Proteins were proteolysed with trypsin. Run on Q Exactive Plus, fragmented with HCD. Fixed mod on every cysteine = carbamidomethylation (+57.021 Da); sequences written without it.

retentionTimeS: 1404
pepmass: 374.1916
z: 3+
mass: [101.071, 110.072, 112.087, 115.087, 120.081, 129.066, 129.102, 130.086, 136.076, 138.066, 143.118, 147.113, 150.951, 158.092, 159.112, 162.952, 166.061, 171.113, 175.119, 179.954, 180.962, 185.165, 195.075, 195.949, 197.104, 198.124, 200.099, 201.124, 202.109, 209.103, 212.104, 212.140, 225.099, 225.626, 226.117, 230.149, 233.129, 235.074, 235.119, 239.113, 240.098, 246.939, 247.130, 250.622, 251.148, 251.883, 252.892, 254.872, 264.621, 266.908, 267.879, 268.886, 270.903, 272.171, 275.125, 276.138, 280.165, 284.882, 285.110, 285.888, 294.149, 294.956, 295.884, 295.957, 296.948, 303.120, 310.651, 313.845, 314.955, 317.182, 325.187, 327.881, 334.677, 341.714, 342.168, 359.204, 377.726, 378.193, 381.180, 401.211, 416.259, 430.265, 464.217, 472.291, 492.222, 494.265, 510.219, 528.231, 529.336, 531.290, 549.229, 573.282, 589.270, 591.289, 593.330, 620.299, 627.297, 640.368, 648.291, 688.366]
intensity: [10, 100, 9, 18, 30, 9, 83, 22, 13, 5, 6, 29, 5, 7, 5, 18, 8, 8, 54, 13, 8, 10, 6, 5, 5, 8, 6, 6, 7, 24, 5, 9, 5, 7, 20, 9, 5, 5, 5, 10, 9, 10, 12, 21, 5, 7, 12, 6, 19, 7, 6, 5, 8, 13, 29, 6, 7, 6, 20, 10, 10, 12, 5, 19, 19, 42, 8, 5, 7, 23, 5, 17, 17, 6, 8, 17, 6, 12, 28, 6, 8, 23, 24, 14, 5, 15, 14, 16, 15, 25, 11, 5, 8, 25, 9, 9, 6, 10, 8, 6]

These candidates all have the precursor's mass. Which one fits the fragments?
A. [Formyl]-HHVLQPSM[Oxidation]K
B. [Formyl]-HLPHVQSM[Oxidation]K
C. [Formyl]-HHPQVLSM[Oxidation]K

Answer: C, [Formyl]-HHPQVLSM[Oxidation]K. Ion matches (b and y): 5 for A, 4 for B and 10 for C.

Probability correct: 0.90
Peak identities: 101.071: imm. Q, 110.072: imm. H, 129.102: y1-H2O, 130.086: y1-NH3, 138.066: a1, 147.113: y1, 166.061: b1, 230.149: y2-CH4SO, 264.621: b4^2, 275.125: a2, 276.138: y2-H2O, 285.110: b2-H2O, 294.149: y2, 303.120: b2, 317.182: y3-CH4SO, 325.187: int. PQV, 381.180: y3, 401.211: y7-NH3^2, 430.265: y4-CH4SO, 494.265: y4, 510.219: b4-H2O, 528.231: b4, 529.336: y5-CH4SO, 593.330: y5, 627.297: b5